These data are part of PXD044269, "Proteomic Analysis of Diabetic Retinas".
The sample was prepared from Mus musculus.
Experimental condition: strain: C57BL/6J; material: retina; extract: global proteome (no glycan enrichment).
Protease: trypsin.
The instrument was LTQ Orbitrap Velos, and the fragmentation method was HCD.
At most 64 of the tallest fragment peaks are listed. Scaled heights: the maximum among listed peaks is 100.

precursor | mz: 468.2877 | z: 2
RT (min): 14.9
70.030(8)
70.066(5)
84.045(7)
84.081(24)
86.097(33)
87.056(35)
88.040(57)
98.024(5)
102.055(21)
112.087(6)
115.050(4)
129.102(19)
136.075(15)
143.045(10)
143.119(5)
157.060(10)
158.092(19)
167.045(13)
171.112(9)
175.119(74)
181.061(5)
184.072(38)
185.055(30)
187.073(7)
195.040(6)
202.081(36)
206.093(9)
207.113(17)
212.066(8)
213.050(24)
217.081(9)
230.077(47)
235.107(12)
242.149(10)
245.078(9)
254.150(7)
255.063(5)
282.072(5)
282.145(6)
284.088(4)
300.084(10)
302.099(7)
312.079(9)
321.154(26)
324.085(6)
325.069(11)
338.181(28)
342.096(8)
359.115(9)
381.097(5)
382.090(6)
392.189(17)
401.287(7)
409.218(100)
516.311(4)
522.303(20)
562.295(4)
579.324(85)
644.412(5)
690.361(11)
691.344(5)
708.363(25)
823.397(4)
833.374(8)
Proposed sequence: KYKDIIR
Reliability: high, 90%
Theoretical neutral mass: 934.5600 Da | Intensity explained: 22% | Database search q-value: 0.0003 | Protein: Astrocytic phosphoprotein PEA-15 (Pea15, Q62048) | Residues: 107-113 | Measured neutral mass: 934.561 Da
Ions assigned:
ion	m/z
imm K-NH3	84.081
imm L/I	86.097
imm D	88.040
imm R-NH3	112.087
imm Y	136.075
y1-NH3	158.092
y1	175.119
y3	401.287
y4	516.311
y5	644.412
Probable co-eluting peptide: NDEGIAYR, charge 2, m/z 469.22; its peaks: b2 230.077, y2 338.181, y3 409.218, y4 522.303, y5 579.324, y6 708.363, y7 823.397